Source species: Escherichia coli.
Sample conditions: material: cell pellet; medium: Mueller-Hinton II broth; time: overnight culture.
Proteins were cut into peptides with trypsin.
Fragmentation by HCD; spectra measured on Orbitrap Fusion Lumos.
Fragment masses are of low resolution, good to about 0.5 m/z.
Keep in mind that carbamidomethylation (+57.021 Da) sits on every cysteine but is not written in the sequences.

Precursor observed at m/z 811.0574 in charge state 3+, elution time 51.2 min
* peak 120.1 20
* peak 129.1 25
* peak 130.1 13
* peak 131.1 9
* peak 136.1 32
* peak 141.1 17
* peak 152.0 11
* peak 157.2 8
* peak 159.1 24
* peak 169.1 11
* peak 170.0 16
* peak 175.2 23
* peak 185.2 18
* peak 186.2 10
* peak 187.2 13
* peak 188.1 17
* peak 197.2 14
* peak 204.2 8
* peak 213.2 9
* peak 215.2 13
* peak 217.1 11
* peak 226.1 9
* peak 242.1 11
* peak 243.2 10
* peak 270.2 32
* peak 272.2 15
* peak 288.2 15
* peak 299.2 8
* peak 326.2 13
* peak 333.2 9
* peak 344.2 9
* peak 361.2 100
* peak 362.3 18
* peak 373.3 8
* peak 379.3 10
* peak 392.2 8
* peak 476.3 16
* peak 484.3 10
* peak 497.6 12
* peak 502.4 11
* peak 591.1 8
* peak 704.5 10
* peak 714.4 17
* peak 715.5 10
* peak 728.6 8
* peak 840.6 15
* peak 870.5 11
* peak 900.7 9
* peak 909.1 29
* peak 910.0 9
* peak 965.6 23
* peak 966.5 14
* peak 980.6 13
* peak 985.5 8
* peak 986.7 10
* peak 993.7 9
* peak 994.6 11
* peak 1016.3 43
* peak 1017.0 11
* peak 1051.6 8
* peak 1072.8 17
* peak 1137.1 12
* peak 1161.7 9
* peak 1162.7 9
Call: GTEITLHLREGEDEFLDDWR
Conf.: 99%
Lower-ranked matches: -
Modifications: none; Calculated monoisotopic mass: 2430.1452 Da; Precursor error: +2.1 ppm; Cleavages seen: 11 of 19; Protein match: Chaperone protein HtpG (htpG, P0A6Z5); Neutral mass: 2430.150 Da; Stretches of unproven order: G1-T2, L8-D13, E14-F15, L16-D17
Labelled peaks:
y1	175.2
y2	361.2
y3	476.3
y5	704.5
y7	980.6
y13^2+	840.6
y14^2+	909.1
y15^2+	965.6
y16^2+	1016.3
y17^2+	1072.8
y18^2+	1137.1
b3	288.2
b5	502.4
y1-18	157.2
y2-17	344.2
b2-18	141.1
b3-18	270.2
b5-18	484.3
a4	373.3
a9	993.7
imm(F)	120.1
y2 isotope	362.3